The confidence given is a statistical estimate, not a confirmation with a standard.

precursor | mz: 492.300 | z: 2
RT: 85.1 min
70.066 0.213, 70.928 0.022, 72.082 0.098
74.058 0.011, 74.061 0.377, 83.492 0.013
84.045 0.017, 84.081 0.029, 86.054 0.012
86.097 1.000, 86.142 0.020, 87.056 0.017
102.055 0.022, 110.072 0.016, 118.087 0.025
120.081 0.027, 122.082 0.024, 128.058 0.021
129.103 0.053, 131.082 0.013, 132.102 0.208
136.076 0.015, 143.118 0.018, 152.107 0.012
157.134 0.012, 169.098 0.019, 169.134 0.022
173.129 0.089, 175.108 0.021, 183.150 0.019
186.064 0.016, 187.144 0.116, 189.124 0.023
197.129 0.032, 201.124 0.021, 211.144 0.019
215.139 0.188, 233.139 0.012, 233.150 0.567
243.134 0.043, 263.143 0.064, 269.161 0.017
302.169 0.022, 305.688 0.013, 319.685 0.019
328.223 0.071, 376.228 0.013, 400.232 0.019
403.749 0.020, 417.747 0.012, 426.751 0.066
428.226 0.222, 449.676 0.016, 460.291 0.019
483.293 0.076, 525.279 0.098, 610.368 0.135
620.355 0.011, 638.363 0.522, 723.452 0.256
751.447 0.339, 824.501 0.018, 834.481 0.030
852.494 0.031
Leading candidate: RAAEPLLTL, 0.99
Modified residues: none | Elemental formula: C44H78N12O13 | Share of listed intensity explained: 83% | From protein: Ribosome quality control complex subunit NEMF (NEMF, O60524) | Neutral mass: 982.585 Da
Fragment annotation:
70.066 0.213 P immonium, 70.928 0.022 ?, 72.082 0.098 ?
74.058 0.011 ?, 74.061 0.377 T immonium, 83.492 0.013 ?
84.045 0.017 E-H2O immonium, 84.081 0.029 ?, 86.054 0.012 ?
86.097 1.000 L/I immonium, 86.142 0.020 ?, 87.056 0.017 ?
102.055 0.022 E immonium, 110.072 0.016 ?, 118.087 0.025 ?
120.081 0.027 ?, 122.082 0.024 ?, 128.058 0.021 ?
129.103 0.053 ?, 131.082 0.013 ?, 132.102 0.208 y1
136.076 0.015 ?, 143.118 0.018 ?, 152.107 0.012 ?
157.134 0.012 ?, 169.098 0.019 ?, 169.134 0.022 ?
173.129 0.089 ?, 175.108 0.021 ?, 183.150 0.019 int(PL-CO)
186.064 0.016 ?, 187.144 0.116 ?, 189.124 0.023 ?
197.129 0.032 ?, 201.124 0.021 ?, 211.144 0.019 int(PL)
215.139 0.188 y2-H2O, 233.139 0.012 ?, 233.150 0.567 y2
243.134 0.043 ?, 263.143 0.064 b5 2+, 269.161 0.017 ?
302.169 0.022 ?, 305.688 0.013 ?, 319.685 0.019 b6 2+
328.223 0.071 y3-H2O, 376.228 0.013 b7 2+, 400.232 0.019 a4
403.749 0.020 ?, 417.747 0.012 b8-H2O 2+, 426.751 0.066 b8 2+
428.226 0.222 b4, 449.676 0.016 ?, 460.291 0.019 ?
483.293 0.076 precursor-H2O 2+, 525.279 0.098 b5, 610.368 0.135 a6
620.355 0.011 b6-H2O, 638.363 0.522 b6, 723.452 0.256 a7
751.447 0.339 b7, 824.501 0.018 a8, 834.481 0.030 b8-H2O
852.494 0.031 b8

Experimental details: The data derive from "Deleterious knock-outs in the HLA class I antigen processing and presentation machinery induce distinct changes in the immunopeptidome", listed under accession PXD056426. Origin (species): Homo sapiens. Recorded for this sample: strain: HAP1; material: cultured cells; extract: HLA class I immunopeptides (W6/32 immunoprecipitation). Data were acquired on peptides that had not been treated with a protease. Setup: Q Exactive HF, HCD.